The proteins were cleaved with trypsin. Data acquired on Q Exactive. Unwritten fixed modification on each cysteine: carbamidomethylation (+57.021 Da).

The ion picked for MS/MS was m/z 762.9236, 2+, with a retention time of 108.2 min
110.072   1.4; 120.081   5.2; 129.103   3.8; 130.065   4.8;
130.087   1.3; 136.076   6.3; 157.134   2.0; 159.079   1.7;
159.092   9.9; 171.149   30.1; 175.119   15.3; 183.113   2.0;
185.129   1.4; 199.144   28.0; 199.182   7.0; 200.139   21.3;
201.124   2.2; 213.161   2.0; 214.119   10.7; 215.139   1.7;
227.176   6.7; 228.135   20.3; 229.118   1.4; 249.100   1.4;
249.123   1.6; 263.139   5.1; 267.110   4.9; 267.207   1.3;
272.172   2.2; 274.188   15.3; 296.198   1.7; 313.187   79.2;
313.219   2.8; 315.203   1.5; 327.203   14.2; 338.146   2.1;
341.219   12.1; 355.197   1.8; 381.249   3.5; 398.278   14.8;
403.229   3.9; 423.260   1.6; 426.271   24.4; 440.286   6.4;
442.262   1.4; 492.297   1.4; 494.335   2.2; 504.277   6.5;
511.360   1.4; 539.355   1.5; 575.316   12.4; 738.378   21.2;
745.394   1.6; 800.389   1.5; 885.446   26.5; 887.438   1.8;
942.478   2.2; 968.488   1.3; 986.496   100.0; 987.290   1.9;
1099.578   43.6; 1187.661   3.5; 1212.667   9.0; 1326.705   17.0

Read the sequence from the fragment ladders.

The precursor is at m/z 762.9236, its charge is 2+, and its neutral mass is 1523.833 Da.

Stepping through the y ions from the C-terminus, beginning from water plus a proton (19.018):
y1 175.119: +156.101 = R
y2 274.188: +99.069 = V
y3 403.229: +129.041 = E
y4 504.277: +101.048 = T
y5 575.316: +71.039 = A
y6 738.378: +163.062 = Y
y7 885.446: +147.068 = F
y8 986.496: +101.050 = T
y9 1099.578: +113.082 = L/I
y10 1212.667: +113.089 = L/I
y11 1326.705: +114.038 = N
Intact peptide (MH+) less the final y ion: 198.13 = perhaps V + V

b series, read from the N-terminus, starting from a proton (1.007):
b2 199.144: +198.137 = perhaps V + V
b3 313.187: +114.043 = N
b4 426.271: +113.084 = L/I
b5 539.355: +113.084 = L/I

What the steps support is <198.137>NLLTFYATEVR; they leave the rest open. Mass does not tell L from I, so L stands for either.

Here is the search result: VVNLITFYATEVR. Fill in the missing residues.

198.137 = VV (calculated 198.137)
The whole peptide comes to 1523.835 Da, against 1523.833 measured.

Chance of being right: 99%
Labelled peaks:
120.08  imm. F
136.08  imm. Y
171.15  a2
175.12  y1
199.14  b2
199.18  internal LI-28
200.14  internal NL-28
201.12  internal EV-28
214.12  internal VN
215.14  internal IT
227.18  internal LI
228.14  internal NL
229.12  internal EV
249.12  internal TF
274.19  y2
313.19  b3
327.20  internal VNL
341.22  internal NLI
398.28  a4
403.23  y3
426.27  b4
440.29  internal VNLI
504.28  y4
511.36  a5
539.36  b5
575.32  y5
738.38  y6
885.45  y7
968.49  y8-18
986.50  y8
1099.58  y9
1212.67  y10
1326.71  y11